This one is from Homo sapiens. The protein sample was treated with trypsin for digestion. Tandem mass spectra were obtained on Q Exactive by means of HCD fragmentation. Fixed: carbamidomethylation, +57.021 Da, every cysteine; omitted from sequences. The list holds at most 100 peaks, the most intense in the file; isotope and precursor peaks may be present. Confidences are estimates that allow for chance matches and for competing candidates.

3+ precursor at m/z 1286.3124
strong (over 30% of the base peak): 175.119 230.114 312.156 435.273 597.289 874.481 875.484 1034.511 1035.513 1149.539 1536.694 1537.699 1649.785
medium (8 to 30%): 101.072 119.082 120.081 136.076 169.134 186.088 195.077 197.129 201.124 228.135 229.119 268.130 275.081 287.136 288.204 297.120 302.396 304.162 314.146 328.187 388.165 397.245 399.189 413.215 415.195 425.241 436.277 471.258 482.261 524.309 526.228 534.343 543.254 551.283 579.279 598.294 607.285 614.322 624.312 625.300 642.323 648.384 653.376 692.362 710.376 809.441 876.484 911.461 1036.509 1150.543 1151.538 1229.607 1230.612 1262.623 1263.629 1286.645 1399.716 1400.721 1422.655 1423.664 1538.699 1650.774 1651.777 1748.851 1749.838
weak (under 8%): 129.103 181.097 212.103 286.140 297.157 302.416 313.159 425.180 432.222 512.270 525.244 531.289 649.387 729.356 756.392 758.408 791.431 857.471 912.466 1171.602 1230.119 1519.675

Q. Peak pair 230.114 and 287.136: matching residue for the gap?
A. Taking the difference yields 57.022, in agreement with glycine (G), residue mass 57.021.

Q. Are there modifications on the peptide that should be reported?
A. Yes. Modification list: a diglycine remnant of ubiquitin on K10.

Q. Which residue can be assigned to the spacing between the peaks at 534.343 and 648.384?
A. The difference is 114.041, which corresponds to asparagine (N), residue mass 114.043.

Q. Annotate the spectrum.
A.
101.072,Imm-Q
120.081,Imm-F
169.134,PV-CO internal
175.119,y1
186.088,QG internal
197.129,PV internal
201.124,SL internal
212.103,b2-H2O
228.135,QV internal
229.119,DL internal
230.114,b2
268.130,PTS-H2O internal
275.081,NC internal
286.140,PTS internal
287.136,b3
288.204,y2
312.156,PVD internal
313.159,PVD internal iso1
314.146,QGQ internal
328.187,VDL internal
388.165,INC internal
399.189,SPVD internal
413.215,GQQV internal
415.195,b4
425.241,PVDL internal
435.273,y3
436.277,y3 iso1
471.258,LK[GG]D internal
482.261,PTSPV internal
524.309,PVDLV internal
525.244,b5-H2O
526.228,b5-NH3
534.343,y4
543.254,b5
597.289,PTSPVD internal
598.294,PTSPVD internal iso1
624.312,b6-H2O
625.300,b6-NH3
642.323,b6
648.384,y5
649.387,y5 iso1
729.356,b7
874.481,y7
875.484,y7 iso1
876.484,y7 iso2
911.461,b9-H2O
912.466,b9-H2O iso1
1034.511,y8
1035.513,y8 iso1
1036.509,y8 iso2
1149.539,y9
1150.543,y9 iso1
1151.538,y9 iso2
1171.602,b10
1229.607,y21++
1230.119,y21++ iso1
1230.612,y21++ iso2
1262.623,y10
1263.629,y10 iso1
1399.716,b12
1400.721,b12 iso1
1422.655,y11
1423.664,y11 iso1
1519.675,y12-NH3
1536.694,y12
1537.699,y12 iso1
1538.699,y12 iso2
1649.785,y13
1748.851,y14

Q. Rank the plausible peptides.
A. TQGQQVSSLK[GG]DLPTSPVDLVINCLDCPENVFLR
Confidence: near certain

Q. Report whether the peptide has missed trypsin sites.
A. No site was missed.

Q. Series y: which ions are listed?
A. y1, y2, y3, y4, y5, y7, y8, y9, y10, y11, y12, y13, y14 and y21.

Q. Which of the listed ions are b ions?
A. b2, b3, b4, b5, b6, b7, b10 and b12.